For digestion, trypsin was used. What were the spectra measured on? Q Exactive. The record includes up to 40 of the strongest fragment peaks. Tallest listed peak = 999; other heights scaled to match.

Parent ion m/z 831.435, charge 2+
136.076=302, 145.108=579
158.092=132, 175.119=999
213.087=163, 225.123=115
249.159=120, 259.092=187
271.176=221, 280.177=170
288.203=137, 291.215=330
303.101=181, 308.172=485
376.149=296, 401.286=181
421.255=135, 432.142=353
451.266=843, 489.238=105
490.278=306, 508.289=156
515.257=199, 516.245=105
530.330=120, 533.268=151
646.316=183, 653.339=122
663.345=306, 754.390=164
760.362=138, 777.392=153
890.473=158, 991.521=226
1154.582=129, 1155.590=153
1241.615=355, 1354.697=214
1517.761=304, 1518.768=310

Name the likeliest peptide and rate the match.
[iTRAQ4plex]-YLSYTLNPDYIR
Conf.: 99%

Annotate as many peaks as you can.
  136.076 imm(Y)
  145.108 intact tag
  158.092 y1-NH3+
  175.119 y1+
  213.087 internal PD
  271.176 y2-NH3+
  280.177 a1+
  288.203 y2+
  308.172 b1+
  376.149 internal PDY
  421.255 b2+
  451.266 y3+
  490.278 b3-H2O+
  508.289 b3+
  646.316 y5-NH3+
  653.339 b4-H2O+
  663.345 y5+
  754.390 b5-H2O+
  760.362 y6-NH3+
  777.392 y6+
  890.473 y7+
  991.521 y8+
  1154.582 y9+
  1155.590 y9+ iso1
  1241.615 y10+
  1354.697 y11+